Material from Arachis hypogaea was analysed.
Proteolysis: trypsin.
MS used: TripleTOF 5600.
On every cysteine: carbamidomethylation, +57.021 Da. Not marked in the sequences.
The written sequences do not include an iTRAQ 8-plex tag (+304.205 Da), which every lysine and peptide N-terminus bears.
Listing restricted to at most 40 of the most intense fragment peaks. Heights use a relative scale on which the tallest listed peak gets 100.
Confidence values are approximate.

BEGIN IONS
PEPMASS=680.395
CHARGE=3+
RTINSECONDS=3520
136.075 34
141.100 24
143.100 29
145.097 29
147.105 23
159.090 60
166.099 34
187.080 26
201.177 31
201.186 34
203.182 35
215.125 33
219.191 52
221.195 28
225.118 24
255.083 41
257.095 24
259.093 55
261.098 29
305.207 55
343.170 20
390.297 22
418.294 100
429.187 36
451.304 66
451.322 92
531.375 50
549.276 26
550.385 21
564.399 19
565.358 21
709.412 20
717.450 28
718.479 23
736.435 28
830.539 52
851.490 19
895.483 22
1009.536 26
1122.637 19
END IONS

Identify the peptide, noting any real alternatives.
LLWLMENVDAVK, high

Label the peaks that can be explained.
159.090 is W immonium; 390.297 is a1; 418.294 is b1; 451.322 is y1; 531.375 is b2; 550.385 is y2; 717.450 is b3; 736.435 is y4; 830.539 is b4

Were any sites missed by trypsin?
No.

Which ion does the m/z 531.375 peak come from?
You are looking at b2 at m/z 531.375, which corresponds to the first 2 residues (LL), charge 1+.

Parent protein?
glycerol kinase (Ahy_B09g095669, A0A444XFP2), residues 149 to 160 (shared; other genes: 1).

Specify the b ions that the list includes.
b1, b2, b3 and b4.